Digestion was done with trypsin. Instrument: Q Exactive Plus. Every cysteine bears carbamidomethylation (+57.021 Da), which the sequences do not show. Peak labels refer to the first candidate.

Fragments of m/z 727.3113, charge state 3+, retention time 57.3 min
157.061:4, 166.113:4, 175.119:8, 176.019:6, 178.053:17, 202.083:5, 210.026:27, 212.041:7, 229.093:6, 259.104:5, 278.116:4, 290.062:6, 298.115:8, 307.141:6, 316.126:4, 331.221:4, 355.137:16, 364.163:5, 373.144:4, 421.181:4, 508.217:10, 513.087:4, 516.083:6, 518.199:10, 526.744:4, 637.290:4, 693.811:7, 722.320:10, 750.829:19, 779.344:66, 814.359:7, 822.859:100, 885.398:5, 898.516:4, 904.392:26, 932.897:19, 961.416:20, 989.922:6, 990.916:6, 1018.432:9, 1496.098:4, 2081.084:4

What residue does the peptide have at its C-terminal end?
Arginine (R)

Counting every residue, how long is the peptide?
Residues: 26.

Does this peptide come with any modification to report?
Nope.

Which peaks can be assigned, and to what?
166.113 -> y2++, 175.119 -> y1, 202.083 -> b3, 229.093 -> internal GGGG, 259.104 -> b4, 278.116 -> internal GGY, 298.115 -> b5-H2O, 316.126 -> b5, 331.221 -> y2, 355.137 -> b6-H2O, 373.144 -> b6, 518.199 -> b7-H2O, 526.744 -> y11++, 693.811 -> y15++, 722.320 -> y16++, 750.829 -> y17++, 779.344 -> y18++, 814.359 -> y19-NH3++, 822.859 -> y19++, 904.392 -> y20++, 932.897 -> y21++, 961.416 -> y22++, 989.922 -> y23++, 1018.432 -> y24++

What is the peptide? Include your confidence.
SGGGGGYSGGGGGGYSGGGGGGYERR [confident, 99%]

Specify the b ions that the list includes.
b3, b4, b5 and b6.

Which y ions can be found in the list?
y1, y2, y11, y15, y16, y17, y18, y19, y20, y21, y22, y23 and y24.